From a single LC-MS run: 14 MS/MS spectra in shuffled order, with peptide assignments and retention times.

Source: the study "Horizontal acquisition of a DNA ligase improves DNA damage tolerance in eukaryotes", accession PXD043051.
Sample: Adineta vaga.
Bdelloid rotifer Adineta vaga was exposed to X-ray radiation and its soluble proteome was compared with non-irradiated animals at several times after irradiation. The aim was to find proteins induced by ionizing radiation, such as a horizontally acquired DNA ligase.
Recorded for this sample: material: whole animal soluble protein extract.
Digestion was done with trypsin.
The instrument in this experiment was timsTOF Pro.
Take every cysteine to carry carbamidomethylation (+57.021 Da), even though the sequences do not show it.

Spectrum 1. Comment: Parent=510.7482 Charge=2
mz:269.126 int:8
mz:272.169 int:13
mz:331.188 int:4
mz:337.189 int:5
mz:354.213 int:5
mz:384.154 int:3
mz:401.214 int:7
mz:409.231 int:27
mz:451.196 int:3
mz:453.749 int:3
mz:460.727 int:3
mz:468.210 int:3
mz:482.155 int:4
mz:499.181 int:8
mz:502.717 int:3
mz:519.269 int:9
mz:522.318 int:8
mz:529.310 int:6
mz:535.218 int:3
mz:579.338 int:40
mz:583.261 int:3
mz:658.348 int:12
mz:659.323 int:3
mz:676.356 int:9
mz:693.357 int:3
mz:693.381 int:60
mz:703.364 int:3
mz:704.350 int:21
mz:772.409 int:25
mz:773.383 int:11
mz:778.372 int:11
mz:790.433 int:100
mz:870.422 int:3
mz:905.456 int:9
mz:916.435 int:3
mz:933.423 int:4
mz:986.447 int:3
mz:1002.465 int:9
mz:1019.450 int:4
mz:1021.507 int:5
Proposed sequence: DDPNGIHPR (near certain)
Fragment assignments: 269.126 int. PNG, 272.169 y2, 384.154 int. DPNG, 409.231 y3, 482.155 b5-NH3, 499.181 b5, 519.269 int. PNGIH, 522.318 y4, 579.338 y5, 676.356 y6-NH3, 693.381 y6, 790.433 y7, 905.456 y8
Retention time: 6.7 min

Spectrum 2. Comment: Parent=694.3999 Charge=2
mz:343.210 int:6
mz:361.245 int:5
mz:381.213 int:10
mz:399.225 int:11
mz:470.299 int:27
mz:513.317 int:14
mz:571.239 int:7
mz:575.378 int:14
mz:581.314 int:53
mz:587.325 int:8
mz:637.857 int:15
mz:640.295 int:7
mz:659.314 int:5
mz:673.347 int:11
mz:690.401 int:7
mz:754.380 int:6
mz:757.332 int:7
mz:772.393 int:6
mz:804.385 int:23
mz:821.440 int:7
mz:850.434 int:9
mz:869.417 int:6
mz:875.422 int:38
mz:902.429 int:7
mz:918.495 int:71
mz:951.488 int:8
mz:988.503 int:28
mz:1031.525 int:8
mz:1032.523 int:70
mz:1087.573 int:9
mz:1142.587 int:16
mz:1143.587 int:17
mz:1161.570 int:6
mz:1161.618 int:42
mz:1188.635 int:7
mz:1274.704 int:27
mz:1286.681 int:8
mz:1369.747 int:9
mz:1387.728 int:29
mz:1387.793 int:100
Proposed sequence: IIKDPMDLTTLK (near certain)
Fragment assignments: 361.245 y3, 470.299 b4, 575.378 y5, 581.314 y10++, 637.857 y11++, 690.401 y6, 821.440 y7, 918.495 y8, 1161.618 y10, 1274.704 y11, 1387.793 p
Likely co-fragmented peptide: TPTVIAMCGLPAR [z=2] - 343.210 y3, 399.225 b4, 513.317 y5, 673.347 y6, 804.385 y7, 875.422 y8, 988.503 y9, 1087.573 y10
Retention time: 53.2 min

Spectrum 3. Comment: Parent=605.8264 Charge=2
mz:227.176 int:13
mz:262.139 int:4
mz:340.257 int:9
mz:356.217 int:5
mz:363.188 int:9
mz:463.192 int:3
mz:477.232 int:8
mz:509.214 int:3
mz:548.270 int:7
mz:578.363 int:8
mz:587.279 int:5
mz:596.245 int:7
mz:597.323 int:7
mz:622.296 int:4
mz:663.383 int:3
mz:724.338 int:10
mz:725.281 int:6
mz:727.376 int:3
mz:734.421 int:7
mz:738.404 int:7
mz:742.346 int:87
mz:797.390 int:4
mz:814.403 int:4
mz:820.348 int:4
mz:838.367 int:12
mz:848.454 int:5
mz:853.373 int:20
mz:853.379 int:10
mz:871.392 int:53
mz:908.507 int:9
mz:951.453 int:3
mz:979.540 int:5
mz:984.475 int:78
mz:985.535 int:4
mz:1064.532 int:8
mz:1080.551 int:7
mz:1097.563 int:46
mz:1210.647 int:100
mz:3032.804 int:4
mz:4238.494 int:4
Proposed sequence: LLIEHGANTDK (near certain)
Fragment assignments: 227.176 b2, 262.139 y2, 340.257 b3, 356.217 int. LIE, 363.188 y3, 477.232 y4, 548.270 y5, 587.279 y6-H2O, 597.323 p-NH3++, 663.383 b6, 724.338 y7-H2O, 734.421 b7, 742.346 y7, 848.454 b8, 853.379 y8-H2O, 871.392 y8, 984.475 y9, 1064.532 b10, 1080.551 y10-NH3, 1097.563 y10, 1210.647 p
Retention time: 15.0 min

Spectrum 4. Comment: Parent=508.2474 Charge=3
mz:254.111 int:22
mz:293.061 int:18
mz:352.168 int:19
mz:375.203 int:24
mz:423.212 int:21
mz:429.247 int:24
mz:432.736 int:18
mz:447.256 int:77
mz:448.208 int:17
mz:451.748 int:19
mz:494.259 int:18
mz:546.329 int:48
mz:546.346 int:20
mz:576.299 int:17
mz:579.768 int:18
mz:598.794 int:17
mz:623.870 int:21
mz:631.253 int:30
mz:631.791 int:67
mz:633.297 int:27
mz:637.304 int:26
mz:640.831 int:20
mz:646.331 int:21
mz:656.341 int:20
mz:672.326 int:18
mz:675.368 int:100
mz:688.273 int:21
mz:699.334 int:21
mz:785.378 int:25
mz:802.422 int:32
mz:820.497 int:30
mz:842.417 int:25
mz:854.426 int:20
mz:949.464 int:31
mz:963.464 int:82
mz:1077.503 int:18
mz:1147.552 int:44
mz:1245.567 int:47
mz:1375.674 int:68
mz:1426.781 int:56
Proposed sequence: FINANCQEVGKDK (near certain)
Fragment assignments: 375.203 b3, 429.247 y4-H2O, 447.256 y4, 546.329 y5, 631.791 y11++, 675.368 y6, 963.464 y8, 1077.503 y9, 1245.567 y11-NH3, 1375.674 y12
Retention time: 17.2 min

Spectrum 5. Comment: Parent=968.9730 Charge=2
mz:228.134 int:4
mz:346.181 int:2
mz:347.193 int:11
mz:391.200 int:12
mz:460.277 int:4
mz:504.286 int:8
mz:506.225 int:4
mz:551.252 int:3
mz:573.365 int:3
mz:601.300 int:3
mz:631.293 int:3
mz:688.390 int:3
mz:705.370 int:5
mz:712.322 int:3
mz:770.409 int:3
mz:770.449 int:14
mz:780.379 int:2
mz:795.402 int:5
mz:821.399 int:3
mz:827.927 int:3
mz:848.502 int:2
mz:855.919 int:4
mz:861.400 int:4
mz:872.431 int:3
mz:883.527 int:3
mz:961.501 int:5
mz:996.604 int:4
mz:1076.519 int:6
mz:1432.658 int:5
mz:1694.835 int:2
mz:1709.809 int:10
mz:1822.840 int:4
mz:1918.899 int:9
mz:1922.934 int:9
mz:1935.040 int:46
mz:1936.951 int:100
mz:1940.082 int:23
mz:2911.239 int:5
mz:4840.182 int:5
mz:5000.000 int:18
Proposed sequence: INYIDNQDCIDLIEAK (near certain)
Fragment assignments: 228.134 b2, 347.193 y3, 391.200 b3, 460.277 y4, 504.286 b4, 506.225 int. NYID, 573.365 y5, 601.300 b5-H2O, 688.390 y6, 861.400 b7, 961.501 y8, 1076.519 y9, 1709.809 y14
Retention time: 67.4 min

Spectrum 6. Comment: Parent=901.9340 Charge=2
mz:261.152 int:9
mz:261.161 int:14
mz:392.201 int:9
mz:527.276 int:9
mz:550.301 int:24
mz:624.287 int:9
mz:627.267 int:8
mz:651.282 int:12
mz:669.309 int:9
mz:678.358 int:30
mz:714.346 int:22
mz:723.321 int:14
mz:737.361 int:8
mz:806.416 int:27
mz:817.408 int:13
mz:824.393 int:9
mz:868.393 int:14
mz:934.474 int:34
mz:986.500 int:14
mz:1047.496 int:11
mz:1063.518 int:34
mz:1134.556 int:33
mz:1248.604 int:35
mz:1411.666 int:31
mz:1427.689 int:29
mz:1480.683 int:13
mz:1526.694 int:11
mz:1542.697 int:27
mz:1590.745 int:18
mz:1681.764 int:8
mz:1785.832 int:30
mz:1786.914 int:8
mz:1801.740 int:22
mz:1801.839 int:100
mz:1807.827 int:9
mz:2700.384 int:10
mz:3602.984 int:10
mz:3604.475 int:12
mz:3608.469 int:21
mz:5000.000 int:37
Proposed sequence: LFMYNAEQQQFVER (near certain)
Fragment assignments: 261.161 b2, 392.201 b3, 550.301 y4, 669.309 b5, 678.358 y5, 723.321 b6-NH3, 806.416 y6, 934.474 y7, 1063.518 y8, 1134.556 y9, 1248.604 y10, 1411.666 y11, 1542.697 y12
Retention time: 58.5 min

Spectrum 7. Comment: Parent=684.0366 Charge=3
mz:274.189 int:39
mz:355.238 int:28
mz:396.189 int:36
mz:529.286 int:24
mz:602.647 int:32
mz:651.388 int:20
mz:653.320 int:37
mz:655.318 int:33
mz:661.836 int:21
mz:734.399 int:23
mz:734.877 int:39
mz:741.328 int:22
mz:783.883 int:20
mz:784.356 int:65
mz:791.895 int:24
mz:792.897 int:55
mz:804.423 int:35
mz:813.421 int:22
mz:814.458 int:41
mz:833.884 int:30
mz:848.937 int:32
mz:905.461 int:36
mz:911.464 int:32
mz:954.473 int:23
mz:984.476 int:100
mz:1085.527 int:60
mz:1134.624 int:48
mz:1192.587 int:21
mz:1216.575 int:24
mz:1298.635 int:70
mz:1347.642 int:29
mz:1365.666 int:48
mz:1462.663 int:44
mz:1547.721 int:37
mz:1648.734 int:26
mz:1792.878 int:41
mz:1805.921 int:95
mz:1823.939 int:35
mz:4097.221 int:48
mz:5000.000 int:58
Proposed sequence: ILQINGINVTSLEHEDVR (near certain)
Fragment assignments: 274.189 y2, 355.238 b3, 655.318 y5, 734.877 y13++, 784.356 y6, 791.895 y14++, 984.476 y8, 1085.527 y9, 1298.635 y11, 1805.921 y16-H2O, 1823.939 y16
Retention time: 67.1 min

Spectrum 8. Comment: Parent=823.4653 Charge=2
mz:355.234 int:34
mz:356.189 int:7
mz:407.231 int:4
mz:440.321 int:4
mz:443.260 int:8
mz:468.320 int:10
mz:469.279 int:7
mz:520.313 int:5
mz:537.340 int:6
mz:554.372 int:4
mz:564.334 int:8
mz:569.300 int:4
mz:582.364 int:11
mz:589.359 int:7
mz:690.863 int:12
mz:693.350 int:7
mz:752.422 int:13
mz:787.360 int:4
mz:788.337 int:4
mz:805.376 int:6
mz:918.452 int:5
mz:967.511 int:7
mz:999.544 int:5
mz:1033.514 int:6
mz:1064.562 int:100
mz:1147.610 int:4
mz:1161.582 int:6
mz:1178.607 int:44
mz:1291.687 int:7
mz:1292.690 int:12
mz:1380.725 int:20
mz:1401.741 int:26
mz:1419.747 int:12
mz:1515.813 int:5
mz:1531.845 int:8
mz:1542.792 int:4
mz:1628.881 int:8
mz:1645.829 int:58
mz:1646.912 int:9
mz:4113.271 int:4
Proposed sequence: LLQINPSQYSEIIK (near certain)
Fragment assignments: 355.234 b3, 440.321 a4, 468.320 b4, 469.279 int. LQIN, 582.364 b5, 589.359 y5, 752.422 y6, 967.511 y8, 1064.562 y9, 1161.582 y10-NH3, 1178.607 y10, 1291.687 y11, 1401.741 y12-H2O, 1419.747 y12, 1515.813 y13-NH3
Retention time: 70.6 min

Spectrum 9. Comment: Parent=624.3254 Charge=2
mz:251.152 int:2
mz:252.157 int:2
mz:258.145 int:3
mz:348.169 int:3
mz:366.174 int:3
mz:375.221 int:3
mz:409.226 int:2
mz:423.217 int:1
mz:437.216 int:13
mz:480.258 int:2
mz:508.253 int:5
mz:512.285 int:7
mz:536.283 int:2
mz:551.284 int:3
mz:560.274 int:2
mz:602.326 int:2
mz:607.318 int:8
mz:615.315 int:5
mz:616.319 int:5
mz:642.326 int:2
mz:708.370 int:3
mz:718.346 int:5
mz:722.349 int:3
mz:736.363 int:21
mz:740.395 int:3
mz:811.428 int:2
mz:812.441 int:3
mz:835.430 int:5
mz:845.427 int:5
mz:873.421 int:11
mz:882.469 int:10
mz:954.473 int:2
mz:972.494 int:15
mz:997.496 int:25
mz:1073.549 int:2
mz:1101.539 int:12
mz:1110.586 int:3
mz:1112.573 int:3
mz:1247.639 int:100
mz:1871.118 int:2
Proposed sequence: HLDAAVDHLEK (near certain)
Fragment assignments: 251.152 b2, 258.145 y2-H2O, 348.169 b3-H2O, 366.174 b3, 437.216 b4, 480.258 a5, 508.253 b5, 607.318 b6, 615.315 p-H2O++, 722.349 b7, 740.395 y6, 811.428 y7, 882.469 y8, 954.473 b9-H2O, 972.494 b9, 997.496 y9, 1101.539 b10, 1110.586 y10, 1247.639 p
Retention time: 12.6 min

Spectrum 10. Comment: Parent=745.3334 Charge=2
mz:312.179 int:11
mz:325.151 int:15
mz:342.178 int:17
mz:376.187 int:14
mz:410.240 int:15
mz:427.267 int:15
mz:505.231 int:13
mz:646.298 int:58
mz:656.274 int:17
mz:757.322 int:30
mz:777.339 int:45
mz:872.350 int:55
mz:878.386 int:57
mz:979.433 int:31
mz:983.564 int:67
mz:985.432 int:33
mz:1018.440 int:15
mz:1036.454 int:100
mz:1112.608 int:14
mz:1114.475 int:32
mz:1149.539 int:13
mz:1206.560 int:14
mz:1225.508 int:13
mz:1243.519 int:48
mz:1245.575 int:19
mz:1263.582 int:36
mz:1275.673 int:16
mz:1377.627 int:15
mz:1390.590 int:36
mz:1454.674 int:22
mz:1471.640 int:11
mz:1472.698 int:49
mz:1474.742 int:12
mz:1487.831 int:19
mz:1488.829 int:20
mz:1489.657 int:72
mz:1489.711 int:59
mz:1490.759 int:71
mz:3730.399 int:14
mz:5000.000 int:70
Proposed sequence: VFEELDTNDDHR (near certain)
Fragment assignments: 312.179 y2, 376.187 b3, 505.231 b4, 656.274 y5, 757.322 y6, 872.350 y7, 985.432 y8, 1114.475 y9, 1225.508 y10-H2O, 1243.519 y10, 1390.590 y11, 1489.657 p
Likely co-fragmented peptide: LNGGLGTTMGCQGPK [z=2] - 342.178 b4, 646.298 y6, 777.339 y7, 878.386 y8, 979.433 y9, 1036.454 y10, 1149.539 y11, 1206.560 y12, 1263.582 y13, 1377.627 y14
Retention time: 30.5 min

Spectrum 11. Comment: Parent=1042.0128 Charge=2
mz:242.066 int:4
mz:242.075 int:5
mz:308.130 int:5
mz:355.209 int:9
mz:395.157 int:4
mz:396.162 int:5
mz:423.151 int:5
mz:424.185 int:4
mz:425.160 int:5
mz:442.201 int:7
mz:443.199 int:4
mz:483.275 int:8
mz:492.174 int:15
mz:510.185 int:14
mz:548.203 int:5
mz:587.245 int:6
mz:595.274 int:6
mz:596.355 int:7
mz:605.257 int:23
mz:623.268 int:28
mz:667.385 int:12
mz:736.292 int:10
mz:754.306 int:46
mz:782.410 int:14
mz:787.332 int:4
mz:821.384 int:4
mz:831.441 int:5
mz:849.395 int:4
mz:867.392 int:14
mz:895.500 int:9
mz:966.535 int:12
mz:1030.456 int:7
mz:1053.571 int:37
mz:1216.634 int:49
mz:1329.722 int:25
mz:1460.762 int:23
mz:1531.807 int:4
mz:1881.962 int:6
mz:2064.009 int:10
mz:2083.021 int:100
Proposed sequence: DSGYSLMIYSALDAIQHAK (near certain)
Fragment assignments: 242.075 b3-H2O, 355.209 y3, 395.157 a4, 423.151 b4, 483.275 y4, 492.174 b5-H2O, 510.185 b5, 595.274 a6, 596.355 y5, 605.257 b6-H2O, 623.268 b6, 667.385 y6, 736.292 b7-H2O, 754.306 b7, 782.410 y7, 867.392 b8, 895.500 y8, 966.535 y9, 1030.456 b9, 1053.571 y10, 1216.634 y11, 1329.722 y12, 1460.762 y13, 2083.021 p
Retention time: 92.3 min

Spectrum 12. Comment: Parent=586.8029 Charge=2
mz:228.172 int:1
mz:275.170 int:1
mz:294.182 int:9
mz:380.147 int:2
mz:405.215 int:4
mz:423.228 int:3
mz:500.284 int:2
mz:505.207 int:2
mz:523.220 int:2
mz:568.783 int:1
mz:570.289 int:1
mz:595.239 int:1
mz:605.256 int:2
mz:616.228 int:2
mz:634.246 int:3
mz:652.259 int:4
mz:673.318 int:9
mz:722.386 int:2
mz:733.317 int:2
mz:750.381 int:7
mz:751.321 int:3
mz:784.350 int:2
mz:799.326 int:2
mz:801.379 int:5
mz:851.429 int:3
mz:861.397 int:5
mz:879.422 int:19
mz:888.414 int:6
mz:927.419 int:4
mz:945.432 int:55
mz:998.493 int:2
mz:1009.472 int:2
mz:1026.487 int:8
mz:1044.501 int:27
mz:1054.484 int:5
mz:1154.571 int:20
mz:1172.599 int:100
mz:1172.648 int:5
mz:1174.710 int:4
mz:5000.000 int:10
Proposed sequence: KVGSQSYEFK (near certain)
Fragment assignments: 228.172 b2, 294.182 y2, 380.147 int. SYE, 405.215 y3-H2O, 423.228 y3, 500.284 b5, 570.289 b6-NH3, 673.318 y5, 722.386 a7, 750.381 b7, 784.350 y6-NH3, 801.379 y6, 851.429 a8, 879.422 b8, 888.414 y7, 927.419 y8-H2O, 945.432 y8, 998.493 a9, 1009.472 b9-NH3, 1026.487 b9, 1044.501 y9, 1172.599 p
Retention time: 11.4 min

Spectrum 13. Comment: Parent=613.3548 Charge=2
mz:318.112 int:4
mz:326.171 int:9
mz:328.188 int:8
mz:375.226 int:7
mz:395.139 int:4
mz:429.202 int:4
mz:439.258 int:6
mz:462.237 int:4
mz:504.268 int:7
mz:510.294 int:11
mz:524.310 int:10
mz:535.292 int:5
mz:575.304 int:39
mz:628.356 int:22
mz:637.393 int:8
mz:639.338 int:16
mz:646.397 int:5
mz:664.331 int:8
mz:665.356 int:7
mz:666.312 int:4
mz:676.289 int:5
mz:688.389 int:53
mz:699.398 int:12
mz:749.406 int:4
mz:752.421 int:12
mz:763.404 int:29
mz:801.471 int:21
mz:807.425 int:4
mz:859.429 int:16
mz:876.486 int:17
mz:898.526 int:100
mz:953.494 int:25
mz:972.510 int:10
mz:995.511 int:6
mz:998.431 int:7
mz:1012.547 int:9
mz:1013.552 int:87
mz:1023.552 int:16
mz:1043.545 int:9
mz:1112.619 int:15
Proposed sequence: IVDPILAEIDK (near certain)
Fragment assignments: 326.171 int. DPI, 328.188 b3, 375.226 y3, 429.202 int. AEID, 439.258 int. DPIL, 504.268 y4, 524.310 int. PILAE, 575.304 y5, 637.393 int. PILAEI, 688.389 y6, 801.471 y7, 898.526 y8, 1013.552 y9, 1112.619 y10
Retention time: 71.0 min

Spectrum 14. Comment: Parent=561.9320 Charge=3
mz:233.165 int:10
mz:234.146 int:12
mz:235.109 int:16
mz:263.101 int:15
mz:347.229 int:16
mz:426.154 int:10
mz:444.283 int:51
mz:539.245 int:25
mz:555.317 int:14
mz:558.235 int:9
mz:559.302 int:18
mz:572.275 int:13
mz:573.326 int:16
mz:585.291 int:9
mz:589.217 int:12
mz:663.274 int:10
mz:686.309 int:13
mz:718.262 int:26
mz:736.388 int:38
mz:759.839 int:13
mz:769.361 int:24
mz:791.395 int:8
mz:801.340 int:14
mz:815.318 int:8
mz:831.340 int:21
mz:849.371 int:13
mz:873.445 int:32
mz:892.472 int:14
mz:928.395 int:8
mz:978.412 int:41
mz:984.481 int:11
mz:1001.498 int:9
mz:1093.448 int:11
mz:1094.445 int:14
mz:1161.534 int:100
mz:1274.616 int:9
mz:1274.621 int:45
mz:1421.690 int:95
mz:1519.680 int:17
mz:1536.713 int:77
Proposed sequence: FDFLCQHYEPLSK (near certain)
Fragment assignments: 234.146 y2, 235.109 a2, 263.101 b2, 347.229 y3, 426.154 int. CQH, 444.283 y4, 555.317 y5-H2O, 558.235 int. QHYE, 573.326 y5, 589.217 int. CQHY, 736.388 y6, 873.445 y7, 984.481 y8-NH3, 1001.498 y8, 1093.448 b8-H2O, 1094.445 b8-NH3, 1161.534 y9, 1274.621 y10, 1421.690 y11, 1519.680 b12-H2O, 1536.713 y12
Retention time: 59.8 min